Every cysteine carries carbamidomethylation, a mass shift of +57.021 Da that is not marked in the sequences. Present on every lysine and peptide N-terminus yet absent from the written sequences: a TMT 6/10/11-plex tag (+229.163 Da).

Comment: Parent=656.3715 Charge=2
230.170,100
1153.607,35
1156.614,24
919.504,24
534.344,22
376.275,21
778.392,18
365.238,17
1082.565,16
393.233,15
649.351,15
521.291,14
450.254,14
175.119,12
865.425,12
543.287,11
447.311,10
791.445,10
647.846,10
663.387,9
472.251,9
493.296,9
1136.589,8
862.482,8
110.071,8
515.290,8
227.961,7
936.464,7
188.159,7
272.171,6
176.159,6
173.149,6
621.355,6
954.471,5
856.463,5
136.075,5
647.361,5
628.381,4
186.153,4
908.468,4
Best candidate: YGAQESAK [0.99]
Mods: only the fixed ones; Formula: C52[13C]8H96N12[15N]2O18; Theoretical neutral mass: 1310.7236 Da; Error: +3.7 ppm; Share of listed intensity explained: 64%; Bonds covered: 7 of 7; Order not fixed by the main ion series: none
Peak identities: {"y1": 376.275, "y2": 447.311, "y3": 534.344, "y4": 663.387, "y5": 791.445, "y6": 862.482, "y7": 919.504, "b1": 393.233, "b2": 450.254, "b3": 521.291, "b4": 649.351, "b5": 778.392, "b6": 865.425, "b7": 936.464, "a1": 365.238, "a3": 493.296, "a4": 621.355, "a7": 908.468, "parent-H2O(2+)": 647.361, "imm Y": 136.075, "whole tag": 230.170}

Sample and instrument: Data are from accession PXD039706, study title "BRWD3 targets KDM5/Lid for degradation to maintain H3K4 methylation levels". This sample is of Drosophila melanogaster origin. Conditions of this sample: material: embryos; time: 18-24 h after egg laying; extract: anti-HA immunoprecipitation; mixed conditions: BRWD3-HA IP and Oregon-R control IP, 3 replicates each. The protease used was trypsin. The instrument in this experiment was Orbitrap Fusion; ions were fragmented by HCD.